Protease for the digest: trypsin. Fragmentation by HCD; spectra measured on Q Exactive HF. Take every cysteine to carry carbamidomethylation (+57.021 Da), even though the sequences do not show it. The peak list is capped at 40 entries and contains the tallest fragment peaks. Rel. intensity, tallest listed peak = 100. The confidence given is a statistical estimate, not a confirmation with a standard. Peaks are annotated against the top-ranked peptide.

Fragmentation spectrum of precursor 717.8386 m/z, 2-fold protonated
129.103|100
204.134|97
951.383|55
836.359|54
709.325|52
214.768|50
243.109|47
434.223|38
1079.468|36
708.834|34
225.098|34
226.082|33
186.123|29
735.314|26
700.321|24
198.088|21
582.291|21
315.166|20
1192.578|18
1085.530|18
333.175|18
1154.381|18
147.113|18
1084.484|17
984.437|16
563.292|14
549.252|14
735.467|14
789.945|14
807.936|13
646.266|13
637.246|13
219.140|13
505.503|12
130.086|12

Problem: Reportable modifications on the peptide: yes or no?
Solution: Yes, specifically deamidation on N9.

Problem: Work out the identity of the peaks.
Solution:
y1	147.11
y2	204.13
y3	333.18
y4	434.22
y5	549.25
y7	735.31
y8	836.36
y9	951.38
y10	1079.47
y11	1192.58
b2	243.11
y1-18	129.10
y1-17	130.09
y2-18	186.12
y3-18	315.17
b2-18	225.10
b2-17	226.08
b5-17	582.29
b9-17	984.44
b10-18	1084.48
prec-18^2	708.83
prec-17^2	709.33

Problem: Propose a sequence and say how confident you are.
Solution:
* QNLKDTGEN[Deamidated]TEGK (prob. 0.99)

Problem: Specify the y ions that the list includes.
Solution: y1, y2, y3, y4, y5, y7, y8, y9, y10 and y11.

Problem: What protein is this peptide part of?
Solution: S-arrestin (Sag, P20443, Mus musculus), residues 382 to 394.

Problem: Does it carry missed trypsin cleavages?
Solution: 1, namely after K4.

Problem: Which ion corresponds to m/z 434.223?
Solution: That's y4 at m/z 434.223, in other words the last 4 residues (TEGK), charge 1+.